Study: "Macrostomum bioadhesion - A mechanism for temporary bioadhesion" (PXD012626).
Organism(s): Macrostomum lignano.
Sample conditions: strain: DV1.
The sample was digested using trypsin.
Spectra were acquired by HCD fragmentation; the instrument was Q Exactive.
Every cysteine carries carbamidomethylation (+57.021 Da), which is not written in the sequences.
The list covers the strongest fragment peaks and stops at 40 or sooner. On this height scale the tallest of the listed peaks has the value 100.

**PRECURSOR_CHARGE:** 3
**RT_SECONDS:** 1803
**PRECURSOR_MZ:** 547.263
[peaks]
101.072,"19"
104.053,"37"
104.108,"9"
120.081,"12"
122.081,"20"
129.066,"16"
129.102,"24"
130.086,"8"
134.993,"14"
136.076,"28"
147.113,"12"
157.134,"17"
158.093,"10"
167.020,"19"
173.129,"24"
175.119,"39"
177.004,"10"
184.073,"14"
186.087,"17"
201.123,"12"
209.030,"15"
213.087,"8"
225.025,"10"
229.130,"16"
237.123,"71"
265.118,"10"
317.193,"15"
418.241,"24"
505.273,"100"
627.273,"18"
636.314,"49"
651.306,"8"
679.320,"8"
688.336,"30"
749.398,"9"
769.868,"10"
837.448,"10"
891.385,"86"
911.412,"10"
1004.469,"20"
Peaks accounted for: y1 (175.119), y3 (317.193), y4 (418.241), y5 (505.273), y6 (636.314), y7 (749.398), y12(2+) (688.336), y13(2+) (769.868), b2 (265.118), b7 (891.385), b8 (1004.469), y1-NH3 (158.093), y2-NH3 (229.130), a2 (237.123), int. PD (213.087), immonium M (104.053), immonium Y (136.076)
Best match: TYEREPDIMSTAAR - 0.99
Calculated mass: 1638.7672 Da
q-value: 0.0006
Precursor neutral mass: 1638.767 Da